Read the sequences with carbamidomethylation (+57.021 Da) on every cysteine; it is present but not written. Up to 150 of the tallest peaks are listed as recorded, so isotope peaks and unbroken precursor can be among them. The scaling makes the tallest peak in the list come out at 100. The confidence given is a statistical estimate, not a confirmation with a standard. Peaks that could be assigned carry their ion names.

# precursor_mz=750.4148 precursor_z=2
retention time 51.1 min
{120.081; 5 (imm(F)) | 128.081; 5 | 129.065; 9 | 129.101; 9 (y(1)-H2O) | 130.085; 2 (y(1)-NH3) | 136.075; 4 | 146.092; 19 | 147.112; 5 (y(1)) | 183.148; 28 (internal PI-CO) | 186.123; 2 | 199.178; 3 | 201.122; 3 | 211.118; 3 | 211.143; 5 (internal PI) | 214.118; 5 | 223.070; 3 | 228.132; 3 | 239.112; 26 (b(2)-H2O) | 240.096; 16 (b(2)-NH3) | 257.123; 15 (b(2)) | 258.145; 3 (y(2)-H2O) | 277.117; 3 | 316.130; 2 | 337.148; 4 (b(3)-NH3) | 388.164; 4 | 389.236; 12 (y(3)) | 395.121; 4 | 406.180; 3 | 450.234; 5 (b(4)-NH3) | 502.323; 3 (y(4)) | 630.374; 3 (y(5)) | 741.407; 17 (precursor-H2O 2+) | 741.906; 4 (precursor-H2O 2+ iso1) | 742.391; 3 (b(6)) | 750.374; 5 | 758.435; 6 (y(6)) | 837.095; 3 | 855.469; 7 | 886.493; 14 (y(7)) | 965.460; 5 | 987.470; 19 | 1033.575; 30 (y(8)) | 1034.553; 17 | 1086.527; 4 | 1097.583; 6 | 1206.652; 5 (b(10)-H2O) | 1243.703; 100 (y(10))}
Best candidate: QQPIFQQQILEK (prob. 99%)
Modifications: none
Explained intensity: 70%
Bonds covered: 8 of 11
Source protein: PiggyBac transposable element-derived protein domain-containing protein (GSPATT00016299001, A0DEK6)
Residues: 379-390
Species: Paramecium tetraurelia
Observed mass: 1498.815 Da
Order not shown by the fragments: P3-I4, L10-E11

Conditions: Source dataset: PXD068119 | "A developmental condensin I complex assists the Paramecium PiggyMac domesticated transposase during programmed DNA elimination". The sample material stems from Paramecium tetraurelia. Protein digestion was performed with trypsin. Spectra from timsTOF Pro 2.